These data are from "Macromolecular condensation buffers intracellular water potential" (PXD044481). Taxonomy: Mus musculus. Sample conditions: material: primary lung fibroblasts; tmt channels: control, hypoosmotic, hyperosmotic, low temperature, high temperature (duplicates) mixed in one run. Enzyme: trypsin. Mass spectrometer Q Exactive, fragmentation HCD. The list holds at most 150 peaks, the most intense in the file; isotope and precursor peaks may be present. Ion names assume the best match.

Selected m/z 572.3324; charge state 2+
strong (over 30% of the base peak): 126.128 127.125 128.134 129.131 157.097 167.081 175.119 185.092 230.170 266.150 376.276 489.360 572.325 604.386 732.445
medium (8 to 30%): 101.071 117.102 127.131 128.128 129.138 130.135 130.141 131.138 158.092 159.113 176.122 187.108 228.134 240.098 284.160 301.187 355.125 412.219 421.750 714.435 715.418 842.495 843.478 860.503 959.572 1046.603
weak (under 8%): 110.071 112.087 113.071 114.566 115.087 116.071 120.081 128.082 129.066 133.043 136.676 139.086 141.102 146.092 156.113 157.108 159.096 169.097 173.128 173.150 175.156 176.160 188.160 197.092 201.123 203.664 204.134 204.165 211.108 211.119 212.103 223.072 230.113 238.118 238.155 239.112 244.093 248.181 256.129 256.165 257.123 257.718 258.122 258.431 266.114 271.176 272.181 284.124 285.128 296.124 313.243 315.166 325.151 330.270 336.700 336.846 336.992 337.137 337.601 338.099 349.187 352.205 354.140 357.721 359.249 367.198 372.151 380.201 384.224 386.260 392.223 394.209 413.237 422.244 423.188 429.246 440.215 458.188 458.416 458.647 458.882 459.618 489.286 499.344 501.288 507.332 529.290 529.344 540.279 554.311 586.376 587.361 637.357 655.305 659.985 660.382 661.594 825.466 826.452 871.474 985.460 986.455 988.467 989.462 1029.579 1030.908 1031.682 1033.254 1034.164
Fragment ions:
imm Q: 101.071
tag reporter: 126.128
tag reporter: 127.125
tag reporter: 127.131
tag reporter: 128.128
tag reporter: 128.134
tag reporter: 129.131
tag reporter: 129.138
tag reporter: 130.135
tag reporter: 130.141
tag reporter: 131.138
a2+: 173.128
b2+: 201.123
whole tag: 230.170
b3+: 315.166
y4-H2O++: 357.721
y1-NH3+: 359.249
y1+: 376.276
a4+: 384.224
b4-H2O+: 394.209
b4+: 412.219
y2+: 489.360
b5+: 540.279
y3-H2O+: 586.376
y3-NH3+: 587.361
y3+: 604.386
b6+: 655.305
y4-H2O+: 714.435
y4-NH3+: 715.418
y4+: 732.445
Matches:
1. SLNPQDIK(tmt) [99%]
Backbone bonds with an ion: 6 of 7
From protein: EH domain-binding protein 1 (Ehbp1, Q69ZW3)
Protein's organism: Mus musculus
Precursor neutral mass: 1142.650 Da